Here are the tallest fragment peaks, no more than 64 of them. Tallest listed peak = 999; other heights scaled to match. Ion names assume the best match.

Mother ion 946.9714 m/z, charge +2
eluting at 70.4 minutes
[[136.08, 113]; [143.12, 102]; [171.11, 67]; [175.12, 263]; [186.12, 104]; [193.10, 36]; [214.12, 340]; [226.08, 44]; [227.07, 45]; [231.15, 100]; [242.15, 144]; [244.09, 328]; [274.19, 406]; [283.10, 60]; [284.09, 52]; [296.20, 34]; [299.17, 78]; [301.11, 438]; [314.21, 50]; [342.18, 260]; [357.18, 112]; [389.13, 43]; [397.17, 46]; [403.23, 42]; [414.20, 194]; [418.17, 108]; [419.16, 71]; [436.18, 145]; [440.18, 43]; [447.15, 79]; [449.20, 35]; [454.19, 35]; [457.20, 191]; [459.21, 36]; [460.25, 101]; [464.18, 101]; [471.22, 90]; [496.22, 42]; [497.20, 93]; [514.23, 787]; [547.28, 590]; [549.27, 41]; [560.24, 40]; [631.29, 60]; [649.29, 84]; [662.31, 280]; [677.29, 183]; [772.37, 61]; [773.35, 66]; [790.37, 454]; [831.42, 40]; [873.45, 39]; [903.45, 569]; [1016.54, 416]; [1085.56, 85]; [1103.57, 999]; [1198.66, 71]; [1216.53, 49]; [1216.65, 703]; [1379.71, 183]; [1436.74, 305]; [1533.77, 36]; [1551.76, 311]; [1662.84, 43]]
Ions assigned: 175.12 y1 +R | 274.19 y2 +V | 403.23 y3 +E | 460.25 y4 +G | 547.28 y5 +S | 662.31 y6 +D | 903.45 y8 +LQ | 1016.54 y9 +L | 1216.65 y11 +LS | 1379.71 y12 +Y | 1436.74 y13 +G | 1551.76 y14 +D | 214.12 b2 +(carb)-GI | 342.18 b3 +Q | 457.20 b4 +D | 514.23 b5 +G | 677.29 b6 +Y | 790.37 b7 +L | 1103.57 b10 +SLL | 440.18 b4-NH3 | 496.22 b5-H2O | 497.20 b5-NH3 | 772.37 b7-H2O | 773.35 b7-NH3 | 1085.56 b10-H2O | 186.12 a2 | 649.29 a6 | 242.15 int. IQ | 244.09 int. QD | 296.20 int. LSL-H2O | 301.11 int. QDG | 314.21 int. LSL | 357.18 int. IQD | 389.13 int. DSGE | 414.20 int. IQDG | 449.20 int. DGYL | 464.18 int. QDGY | 136.08 Imm-Y
Top candidate: (carb)-GIQDGYLSLLQDSGEVR
Confidence: 99%
Close rivals: none
Modifications: carbamylation on the N-terminus
Precursor error: +0.4 ppm
Explained intensity: 86%
Backbone bonds with an ion: 15 of 16
Protein: Eukaryotic translation initiation factor 5A-1 (EIF5A, P63241)
Protein's organism: Homo sapiens
Precursor neutral mass: 1891.928 Da

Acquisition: Species of origin: Homo sapiens. The sample: clinical group: histologically normal; time: adult; material: monocytes; extract: basic reversed-phase peptide fractionation; method: basic reversed-phase fractionation, LTQ Orbitrap Elite; fraction: 13. Fragmented using HCD.